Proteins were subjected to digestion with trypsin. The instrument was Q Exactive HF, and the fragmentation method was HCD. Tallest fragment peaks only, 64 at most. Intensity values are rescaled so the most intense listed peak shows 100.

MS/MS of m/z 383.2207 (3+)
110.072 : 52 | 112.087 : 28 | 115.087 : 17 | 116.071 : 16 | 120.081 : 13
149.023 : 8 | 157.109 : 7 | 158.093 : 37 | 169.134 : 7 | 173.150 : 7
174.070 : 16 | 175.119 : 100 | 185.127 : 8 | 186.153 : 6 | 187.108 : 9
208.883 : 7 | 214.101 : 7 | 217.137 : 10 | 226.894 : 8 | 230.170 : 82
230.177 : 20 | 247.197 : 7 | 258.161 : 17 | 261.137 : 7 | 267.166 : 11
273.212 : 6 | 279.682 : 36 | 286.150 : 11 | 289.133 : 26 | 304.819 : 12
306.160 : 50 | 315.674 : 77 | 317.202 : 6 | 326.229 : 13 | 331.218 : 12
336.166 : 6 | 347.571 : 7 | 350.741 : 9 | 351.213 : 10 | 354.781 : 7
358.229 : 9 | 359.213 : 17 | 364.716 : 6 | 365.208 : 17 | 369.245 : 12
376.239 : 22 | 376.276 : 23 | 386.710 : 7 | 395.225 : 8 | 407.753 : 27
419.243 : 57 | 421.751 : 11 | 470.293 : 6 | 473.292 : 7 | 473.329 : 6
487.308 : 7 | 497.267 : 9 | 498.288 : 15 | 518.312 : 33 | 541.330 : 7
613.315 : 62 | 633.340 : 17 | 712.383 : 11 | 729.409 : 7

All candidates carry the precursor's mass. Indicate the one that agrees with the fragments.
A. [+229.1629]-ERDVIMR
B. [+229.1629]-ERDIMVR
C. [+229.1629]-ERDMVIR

Option A, [+229.1629]-ERDVIMR. b and y ions matched in the spectrum: 12 for A, 7 for B and 7 for C.

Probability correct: 0.99
What each peak is: 175.119 [y1] | 230.170 [intact tag] | 315.674 [b3(2+)] | 613.315 [b3-NH3] | 419.243 [y3] | 306.160 [y2] | 158.093 [y1-NH3] | 518.312 [y4] | 112.087 [immonium R-NH3] | 289.133 [y2-NH3] | 633.340 [y5] | 359.213 [b1] | 365.208 [b4(2+)] | 258.161 [b2(2+)] | 498.288 [b2-NH3] | 331.218 [a1] | 712.383 [b4-NH3] | 421.751 [b5(2+)] | 395.225 [y6(2+)] | 157.109 [y1-H2O] | 729.409 [b4] | 386.710 [y6-NH3(2+)]